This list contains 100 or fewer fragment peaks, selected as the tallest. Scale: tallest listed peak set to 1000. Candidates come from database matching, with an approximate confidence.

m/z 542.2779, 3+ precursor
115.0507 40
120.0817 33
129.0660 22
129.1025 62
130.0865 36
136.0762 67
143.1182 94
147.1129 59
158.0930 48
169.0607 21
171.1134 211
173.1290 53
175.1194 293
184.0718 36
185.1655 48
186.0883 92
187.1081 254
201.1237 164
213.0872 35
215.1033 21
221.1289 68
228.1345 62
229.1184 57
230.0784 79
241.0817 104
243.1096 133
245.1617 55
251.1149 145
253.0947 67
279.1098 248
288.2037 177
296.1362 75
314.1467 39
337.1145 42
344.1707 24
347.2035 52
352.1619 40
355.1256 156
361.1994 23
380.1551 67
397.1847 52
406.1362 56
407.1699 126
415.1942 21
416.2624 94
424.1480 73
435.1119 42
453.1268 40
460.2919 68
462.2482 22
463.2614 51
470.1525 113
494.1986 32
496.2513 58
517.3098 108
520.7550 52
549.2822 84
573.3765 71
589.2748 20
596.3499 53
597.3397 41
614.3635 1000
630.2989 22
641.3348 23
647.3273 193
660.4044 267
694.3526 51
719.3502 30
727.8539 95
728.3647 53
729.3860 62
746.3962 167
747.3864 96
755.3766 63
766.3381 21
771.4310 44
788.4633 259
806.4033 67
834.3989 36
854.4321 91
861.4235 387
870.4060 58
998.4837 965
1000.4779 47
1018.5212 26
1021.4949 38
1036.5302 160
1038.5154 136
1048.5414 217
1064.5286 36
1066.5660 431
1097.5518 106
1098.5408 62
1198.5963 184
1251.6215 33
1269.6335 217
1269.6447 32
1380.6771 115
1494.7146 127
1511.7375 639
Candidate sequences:
1) LGGQATVHDVQGTWR [99%]
Modified residues: none; Chemical formula: C70H109N23O22; Bond coverage: 13 of 14; Neutral mass: 1623.812 Da; Stretches of unproven order: Q11-G12
Assignments:
  143.1182 a2
  158.0930 y1-17
  171.1134 b2
  175.1194 y1
  228.1345 b3
  243.1096 int. GGQ
  314.1467 int. GGQA
  344.1707 y2-17
  352.1619 int. VHD
  361.1994 y2
  462.2482 y3
  549.2822 y9^2
  630.2989 y5-17
  647.3273 y5
  719.3502 y13-17^2
  746.3962 y6
  747.3864 b8-17
  861.4235 y7
  998.4837 y8
  1097.5518 y9
  1198.5963 y10
  1251.6215 y11-18
  1269.6335 y11
  1380.6771 y12-17
  1494.7146 y14-17
  1511.7375 y14

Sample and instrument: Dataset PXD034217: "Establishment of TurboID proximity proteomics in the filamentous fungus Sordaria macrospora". Species of origin: Sordaria macrospora. Recorded for this sample: material: mycelium; medium: Sordaria Westergaard's medium with 50 nM biotin and 40 mg/L arginine; time: 4 days growth; treatment: biotin boost 10 µM, 30 min; extract: biotin affinity purification (Strep-Tactin). Cleaved with trypsin. Acquisition instrument: Q Exactive HF. Multiply charged fragments may be listed at their singly charged m/z, since the data were charge-deconvoluted.